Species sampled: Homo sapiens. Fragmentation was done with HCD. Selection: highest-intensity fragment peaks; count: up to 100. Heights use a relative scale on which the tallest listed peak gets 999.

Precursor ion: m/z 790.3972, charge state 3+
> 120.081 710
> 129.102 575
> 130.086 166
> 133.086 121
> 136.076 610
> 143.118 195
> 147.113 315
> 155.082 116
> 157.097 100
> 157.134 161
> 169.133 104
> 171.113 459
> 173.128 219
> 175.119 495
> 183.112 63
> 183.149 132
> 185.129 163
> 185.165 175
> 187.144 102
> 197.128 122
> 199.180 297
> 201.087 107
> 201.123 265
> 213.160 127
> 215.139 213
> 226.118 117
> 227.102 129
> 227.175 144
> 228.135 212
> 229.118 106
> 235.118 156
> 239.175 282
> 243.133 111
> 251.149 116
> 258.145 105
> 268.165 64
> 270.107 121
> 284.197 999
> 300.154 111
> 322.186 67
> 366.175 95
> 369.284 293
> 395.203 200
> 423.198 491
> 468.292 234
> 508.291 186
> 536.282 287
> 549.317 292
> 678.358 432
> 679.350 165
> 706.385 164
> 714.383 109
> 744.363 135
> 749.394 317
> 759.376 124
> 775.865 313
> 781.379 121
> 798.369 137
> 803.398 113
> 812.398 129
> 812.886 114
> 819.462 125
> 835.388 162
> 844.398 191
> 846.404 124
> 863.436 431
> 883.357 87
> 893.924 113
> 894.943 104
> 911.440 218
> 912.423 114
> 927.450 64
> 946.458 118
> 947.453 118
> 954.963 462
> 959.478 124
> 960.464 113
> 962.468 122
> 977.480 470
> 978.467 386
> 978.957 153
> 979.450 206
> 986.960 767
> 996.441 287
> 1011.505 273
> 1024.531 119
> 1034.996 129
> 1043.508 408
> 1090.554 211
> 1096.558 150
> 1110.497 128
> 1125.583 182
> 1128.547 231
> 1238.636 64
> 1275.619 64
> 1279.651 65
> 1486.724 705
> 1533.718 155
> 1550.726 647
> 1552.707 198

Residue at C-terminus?
Arginine [R].

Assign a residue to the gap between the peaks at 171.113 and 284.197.
Here the gap is 113.084, a match for leucine or isoleucine (L/I) with its residue mass of 113.084.

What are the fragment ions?
- 284.197: b3
- 986.960: y17(2+)
- 120.081: immonium F
- 1486.724: y13-CH4SO
- 1550.726: y13
- 175.119: y1
- 423.198: GEVH internal
- 977.480: y8
- 954.963: y17-CH4SO(2+)
- 171.113: b2
- 678.358: y5
- 863.436: y7
- 1043.508: y18(2+)
- 749.394: y6
- 775.865: y13(2+)
- 199.180: LL-CO internal
- 549.317: y4
- 1011.505: y18-CH4SO(2+)
- 201.123: EV-CO internal
- 1128.547: y20(2+)
- 228.135: IN internal
- 1090.554: y9
- 143.118: a2
- 844.398: y14(2+)
- 835.388: y14-H2O(2+)
- 235.118: HP internal
- 1533.718: y13-NH3
- 1096.558: y20-CH4SO(2+)
- 227.175: LL internal
- 1034.996: y18-NH3(2+)
- 812.398: y14-CH4SO(2+)
- 819.462: b8
- 846.404: y7-NH3
- 959.478: y8-H2O
- 960.464: y8-NH3
- 893.924: y15(2+)
- 300.154: LGE internal
- 201.087: AE internal
- 229.118: EV internal
- 366.175: EVH internal
- 322.186: y2
- 1279.651: b12

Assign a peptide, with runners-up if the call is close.
* LGLLGEVHPSEM[+15.9949]INNAENLFR (very strong, 99%)

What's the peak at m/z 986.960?
The peak at m/z 986.960 is y17(2+): the last 17 residues (GEVHPSEMINNAENLFR), charge 2+.

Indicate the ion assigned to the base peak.
What appears at m/z 284.197 is b3, namely the first 3 residues (LGL), charge 1+.